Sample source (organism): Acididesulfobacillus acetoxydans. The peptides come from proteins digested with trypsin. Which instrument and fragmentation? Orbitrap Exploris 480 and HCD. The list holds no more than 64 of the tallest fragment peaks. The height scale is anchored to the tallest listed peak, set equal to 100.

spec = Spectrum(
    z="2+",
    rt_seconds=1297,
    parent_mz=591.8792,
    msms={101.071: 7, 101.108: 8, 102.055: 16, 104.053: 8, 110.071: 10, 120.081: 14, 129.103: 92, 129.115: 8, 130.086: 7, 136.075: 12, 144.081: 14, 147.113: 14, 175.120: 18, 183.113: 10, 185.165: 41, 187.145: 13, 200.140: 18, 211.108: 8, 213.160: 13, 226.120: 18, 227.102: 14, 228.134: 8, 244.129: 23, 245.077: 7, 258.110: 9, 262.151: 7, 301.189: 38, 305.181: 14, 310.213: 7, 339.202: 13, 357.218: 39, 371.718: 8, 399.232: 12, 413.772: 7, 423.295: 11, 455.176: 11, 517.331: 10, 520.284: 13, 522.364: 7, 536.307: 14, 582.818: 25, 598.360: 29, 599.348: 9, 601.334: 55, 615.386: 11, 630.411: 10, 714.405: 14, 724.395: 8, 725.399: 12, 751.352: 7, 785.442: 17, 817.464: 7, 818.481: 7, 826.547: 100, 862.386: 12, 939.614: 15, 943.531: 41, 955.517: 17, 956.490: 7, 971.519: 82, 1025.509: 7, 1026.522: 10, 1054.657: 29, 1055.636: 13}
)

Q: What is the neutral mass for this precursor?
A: Computed: 1181.744 Da. Method: (m/z − 1.00728) × 2.

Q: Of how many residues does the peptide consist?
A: It has 11 residues.

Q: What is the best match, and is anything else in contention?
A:
1. KDIPVLLVSAK 99%

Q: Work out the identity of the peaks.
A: {"101.108": "a1", "129.103": "y1-H2O", "130.086": "y1-NH3", "147.113": "y1", "200.140": "y2-H2O", "226.120": "b2-H2O", "227.102": "b2-NH3", "244.129": "b2", "305.181": "y3", "310.213": "int IPV", "339.202": "b3-H2O", "357.218": "b3", "413.772": "y8^2", "423.295": "int IPVL", "517.331": "y5", "522.364": "int PVLLV", "536.307": "b5-NH3", "630.411": "y6", "826.547": "y8", "939.614": "y9", "1054.657": "y10"}

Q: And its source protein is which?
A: Stage 0 sporulation protein A homolog (DEACI_0904, A0A8S0WEL8), residues 71 to 81.

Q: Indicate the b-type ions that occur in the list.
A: b2 and b3.

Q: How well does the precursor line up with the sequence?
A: The calculated m/z is 591.8765, so the error is +4.6 ppm.